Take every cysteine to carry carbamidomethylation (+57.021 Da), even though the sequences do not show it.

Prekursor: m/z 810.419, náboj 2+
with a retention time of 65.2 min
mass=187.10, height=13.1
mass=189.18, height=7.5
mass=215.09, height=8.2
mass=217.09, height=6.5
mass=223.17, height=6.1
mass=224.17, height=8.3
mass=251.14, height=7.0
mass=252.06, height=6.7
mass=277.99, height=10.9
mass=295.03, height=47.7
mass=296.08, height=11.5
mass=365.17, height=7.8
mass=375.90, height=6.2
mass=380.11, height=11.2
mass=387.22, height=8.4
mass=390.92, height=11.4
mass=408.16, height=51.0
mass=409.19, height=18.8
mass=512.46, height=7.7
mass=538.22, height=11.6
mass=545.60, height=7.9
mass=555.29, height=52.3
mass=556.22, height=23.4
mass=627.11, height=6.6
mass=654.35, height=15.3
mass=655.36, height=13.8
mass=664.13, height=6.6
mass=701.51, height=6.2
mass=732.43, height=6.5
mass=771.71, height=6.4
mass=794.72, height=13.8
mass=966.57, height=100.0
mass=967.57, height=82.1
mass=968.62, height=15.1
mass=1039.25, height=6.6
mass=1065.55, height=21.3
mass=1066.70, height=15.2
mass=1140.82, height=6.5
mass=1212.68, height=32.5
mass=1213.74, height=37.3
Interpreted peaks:
  387.22 y(3)
  966.57 y(9)
  1065.55 y(10)
  1212.68 y(11)
  295.03 b(2)
  408.16 b(3)
  555.29 b(4)
  654.35 b(5)
  277.99 b(2)-NH3
  538.22 b(4)-NH3
  380.11 a(3)
  409.19 b(3) 13C
  556.22 b(4) 13C
  1066.70 y(10) 13C
Candidates:
- (carb)-NHLFVPGPTNIPDR - 35%
Observed mass: 1618.823 Da

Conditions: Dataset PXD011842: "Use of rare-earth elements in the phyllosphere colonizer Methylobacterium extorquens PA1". Sample from Methylorubrum extorquens PA1. The sample: strain: PA1; material: bacterial cells. The protein sample was treated with trypsin for digestion. Instrument and fragmentation method: Orbitrap Fusion, HCD. Fragment masses are of low resolution, good to about 0.5 m/z.